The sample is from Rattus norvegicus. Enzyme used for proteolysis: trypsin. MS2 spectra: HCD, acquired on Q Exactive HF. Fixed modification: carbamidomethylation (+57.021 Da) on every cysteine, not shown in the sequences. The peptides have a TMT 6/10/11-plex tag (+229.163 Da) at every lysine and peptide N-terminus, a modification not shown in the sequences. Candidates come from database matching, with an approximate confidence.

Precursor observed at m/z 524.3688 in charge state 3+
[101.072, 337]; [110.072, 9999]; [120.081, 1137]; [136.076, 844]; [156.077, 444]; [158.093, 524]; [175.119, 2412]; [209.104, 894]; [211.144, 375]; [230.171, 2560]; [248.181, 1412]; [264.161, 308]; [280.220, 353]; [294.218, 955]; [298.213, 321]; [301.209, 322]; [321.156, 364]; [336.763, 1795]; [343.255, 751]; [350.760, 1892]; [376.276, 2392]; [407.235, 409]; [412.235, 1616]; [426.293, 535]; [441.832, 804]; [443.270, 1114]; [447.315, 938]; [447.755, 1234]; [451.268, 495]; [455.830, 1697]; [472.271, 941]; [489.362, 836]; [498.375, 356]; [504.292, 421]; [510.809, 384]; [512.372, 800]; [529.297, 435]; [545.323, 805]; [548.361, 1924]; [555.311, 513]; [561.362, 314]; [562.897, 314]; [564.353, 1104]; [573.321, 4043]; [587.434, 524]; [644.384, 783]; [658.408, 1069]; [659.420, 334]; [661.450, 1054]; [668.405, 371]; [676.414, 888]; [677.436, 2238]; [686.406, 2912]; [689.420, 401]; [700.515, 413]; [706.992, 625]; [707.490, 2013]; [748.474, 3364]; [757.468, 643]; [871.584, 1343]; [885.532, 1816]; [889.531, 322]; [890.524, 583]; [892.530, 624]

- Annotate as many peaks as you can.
  230.171 = cleaved tag, 294.218 = b(1)^2, 350.760 = b(2)^2, 376.276 = y(1), 447.315 = y(2), 455.830 = b(4)^2, 512.372 = b(5)^2, 548.361 = y(3), 562.897 = b(6)^2, 587.434 = b(1), 661.450 = y(4), 700.515 = b(2), 871.584 = y(6)

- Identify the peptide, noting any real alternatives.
  KIPLITAK (confidence 0.99)
Likely interfering peptide: AGNTIHAILLYR [z=3] - 175.119 = y(1), 451.268 = y(3), 472.271 = b(3), 564.353 = y(4), 573.321 = b(4), 677.436 = y(5), 686.406 = b(5), 748.474 = y(6), 885.532 = y(7)